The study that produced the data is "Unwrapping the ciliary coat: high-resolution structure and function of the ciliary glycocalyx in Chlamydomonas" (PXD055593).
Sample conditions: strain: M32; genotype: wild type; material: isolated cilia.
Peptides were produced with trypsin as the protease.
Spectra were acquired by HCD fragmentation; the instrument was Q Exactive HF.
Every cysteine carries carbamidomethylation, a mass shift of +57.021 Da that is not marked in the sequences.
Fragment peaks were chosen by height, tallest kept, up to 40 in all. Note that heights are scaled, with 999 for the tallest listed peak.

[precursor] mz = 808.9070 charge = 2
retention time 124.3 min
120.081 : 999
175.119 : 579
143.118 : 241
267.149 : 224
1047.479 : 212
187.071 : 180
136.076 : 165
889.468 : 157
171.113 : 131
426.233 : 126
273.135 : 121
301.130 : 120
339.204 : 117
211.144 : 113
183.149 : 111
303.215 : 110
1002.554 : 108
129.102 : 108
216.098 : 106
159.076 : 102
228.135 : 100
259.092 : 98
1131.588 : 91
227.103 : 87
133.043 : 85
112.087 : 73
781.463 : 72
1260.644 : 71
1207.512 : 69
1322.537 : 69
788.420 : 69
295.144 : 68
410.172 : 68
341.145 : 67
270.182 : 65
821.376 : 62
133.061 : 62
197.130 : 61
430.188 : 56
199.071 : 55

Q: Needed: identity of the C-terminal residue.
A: Arginine [R].

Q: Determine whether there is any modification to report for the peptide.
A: No, there is none to report.

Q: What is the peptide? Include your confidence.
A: GLGEEELTEEELLR
Estimated confidence: 99%

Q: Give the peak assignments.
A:
y1	175.12
a2	143.12
y7	889.47
b2	171.11
y8	1002.55
b3	228.14
y9	1131.59
imm R-NH3	112.09
y10	1260.64
y6	788.42